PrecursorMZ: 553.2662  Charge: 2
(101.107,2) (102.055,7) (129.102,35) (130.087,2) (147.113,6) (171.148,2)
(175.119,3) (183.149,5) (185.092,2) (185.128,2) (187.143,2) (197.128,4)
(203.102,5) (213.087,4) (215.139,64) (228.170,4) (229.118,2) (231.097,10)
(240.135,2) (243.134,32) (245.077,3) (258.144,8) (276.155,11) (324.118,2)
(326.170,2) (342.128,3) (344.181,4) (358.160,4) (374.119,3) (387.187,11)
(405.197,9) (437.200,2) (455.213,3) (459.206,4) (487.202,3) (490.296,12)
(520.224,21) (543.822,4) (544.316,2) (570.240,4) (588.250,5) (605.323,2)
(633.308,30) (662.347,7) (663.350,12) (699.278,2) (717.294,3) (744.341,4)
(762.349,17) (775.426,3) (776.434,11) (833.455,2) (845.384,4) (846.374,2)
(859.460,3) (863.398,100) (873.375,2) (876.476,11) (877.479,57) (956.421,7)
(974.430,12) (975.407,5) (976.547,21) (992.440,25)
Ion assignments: 101.107 imm K | 102.055 imm E | 129.102 y1-H2O | 130.087 y1-NH3 | 147.113 y1 | 203.102 internal ET-CO | 213.087 internal ET-H2O | 215.139 a2 | 229.118 internal LD | 231.097 internal ET | 243.134 b2 | 245.077 internal DE | 258.144 y2-H2O | 276.155 y2 | 326.170 b3-H2O | 344.181 b3 | 358.160 internal ELD | 374.119 internal DEE | 387.187 y3-H2O | 405.197 y3 | 455.213 b4-H2O | 459.206 internal TELD | 487.202 internal ELDE | 520.224 y4 | 633.308 y5 | 744.341 y6-H2O | 762.349 y6 | 845.384 y7-H2O | 846.374 y7-NH3 | 863.398 y7 | 974.430 y8-H2O | 975.407 y8-NH3 | 992.440 y8
Rank 1: LETELDEEK [0.99]
Chemical formula: C46H76N10O21
Cleavages seen: 8 of 8
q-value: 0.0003
Order taken from the database: none

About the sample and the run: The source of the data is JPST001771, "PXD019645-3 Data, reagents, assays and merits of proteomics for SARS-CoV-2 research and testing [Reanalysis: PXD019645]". Conditions of this sample: material: cells. Protease for the digest: trypsin. The experiment used Orbitrap Fusion Lumos as its mass spectrometer.